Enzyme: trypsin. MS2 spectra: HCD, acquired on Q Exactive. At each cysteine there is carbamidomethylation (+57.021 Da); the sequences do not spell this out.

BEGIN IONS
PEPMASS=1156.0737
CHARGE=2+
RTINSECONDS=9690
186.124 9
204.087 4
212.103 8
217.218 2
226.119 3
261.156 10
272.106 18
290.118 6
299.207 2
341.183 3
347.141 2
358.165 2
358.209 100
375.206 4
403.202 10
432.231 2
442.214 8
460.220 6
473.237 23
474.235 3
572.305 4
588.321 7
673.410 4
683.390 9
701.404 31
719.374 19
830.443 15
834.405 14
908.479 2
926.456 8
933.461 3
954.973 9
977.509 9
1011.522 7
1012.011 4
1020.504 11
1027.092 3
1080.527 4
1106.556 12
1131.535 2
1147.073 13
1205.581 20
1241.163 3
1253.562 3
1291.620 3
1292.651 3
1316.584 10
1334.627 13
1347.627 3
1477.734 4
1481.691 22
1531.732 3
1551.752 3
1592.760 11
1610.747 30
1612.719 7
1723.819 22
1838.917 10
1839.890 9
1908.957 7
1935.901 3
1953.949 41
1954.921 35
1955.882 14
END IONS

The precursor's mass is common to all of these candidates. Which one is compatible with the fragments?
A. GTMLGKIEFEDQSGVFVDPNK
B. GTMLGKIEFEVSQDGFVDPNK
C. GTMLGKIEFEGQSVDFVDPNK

C
Match counts for b and y ions: 25 for A, 26 for B and 30 for C.

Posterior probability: 99%
Peak identities: 186.124 = int. GK; 212.103 = int. PN; 261.156 = y2; 272.106 = b3-H2O; 290.118 = b3; 299.207 = int. LGK; 341.183 = y3-NH3; 358.209 = y3; 375.206 = a4; 403.202 = b4; 432.231 = a5; 442.214 = b5-H2O; 460.220 = b5; 473.237 = y4; 572.305 = y5; 588.321 = b6; 673.410 = a7; 683.390 = b7-H2O; 701.404 = b7; 719.374 = y6; 830.443 = b8; 834.405 = y7; 926.456 = y16²⁺; 933.461 = y8; 954.973 = y17²⁺; 977.509 = b9; 1011.522 = y18²⁺; 1020.504 = y9; 1106.556 = b10; 1131.535 = y10-NH3; 1147.073 = prec-H2O²⁺; 1205.581 = y11; 1291.620 = b12; 1334.627 = y12; 1477.734 = b14; 1481.691 = y13; 1592.760 = b15; 1610.747 = y14; 1723.819 = y15; 1838.917 = b17; 1908.957 = y17; 1935.901 = b18-H2O; 1953.949 = b18